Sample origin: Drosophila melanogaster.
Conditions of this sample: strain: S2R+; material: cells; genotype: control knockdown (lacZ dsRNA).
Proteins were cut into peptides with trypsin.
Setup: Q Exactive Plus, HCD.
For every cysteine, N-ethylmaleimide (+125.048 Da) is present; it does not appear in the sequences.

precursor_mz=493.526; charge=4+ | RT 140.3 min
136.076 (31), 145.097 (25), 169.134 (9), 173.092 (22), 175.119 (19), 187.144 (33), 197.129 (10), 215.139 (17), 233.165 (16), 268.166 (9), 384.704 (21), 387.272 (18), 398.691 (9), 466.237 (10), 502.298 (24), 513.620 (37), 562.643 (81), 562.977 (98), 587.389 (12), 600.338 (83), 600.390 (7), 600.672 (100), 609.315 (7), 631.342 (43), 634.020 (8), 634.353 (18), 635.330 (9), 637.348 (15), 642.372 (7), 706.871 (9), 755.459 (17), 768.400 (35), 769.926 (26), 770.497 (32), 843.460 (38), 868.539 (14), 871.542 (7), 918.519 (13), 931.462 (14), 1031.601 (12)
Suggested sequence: ATLFLRPQIYHEDIVR
Confidence in the match: 99%
Lower-ranked matches: n/a
Mods: none; Theoretical neutral mass: 1970.0738 Da; Backbone bonds with an ion: 11 of 15; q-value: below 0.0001; From protein: Protein ELYS homolog (Elys, Q9VWE6); Observed mass: 1970.075 Da; Order taken from the database: L5-R6, P7-I9, I14-V15
Annotation:
175.12	y1
387.27	y3
502.30	y4
631.34	y5
768.40	y6
384.70	y6(2+)
931.46	y7
466.24	y7(2+)
635.33	y10(2+)
769.93	y12(2+)
513.62	y12(3+)
843.46	y13(2+)
562.64	y13(3+)
600.34	y14(3+)
634.02	y15(3+)
173.09	b2
268.17	b3-H2O
145.10	a2
187.14	int(TL-CO)
197.13	int(TL-H2O)
215.14	int(TL)
136.08	imm(Y)
562.98	y13(3+) isotope
600.67	y14(3+) isotope
634.35	y15(3+) isotope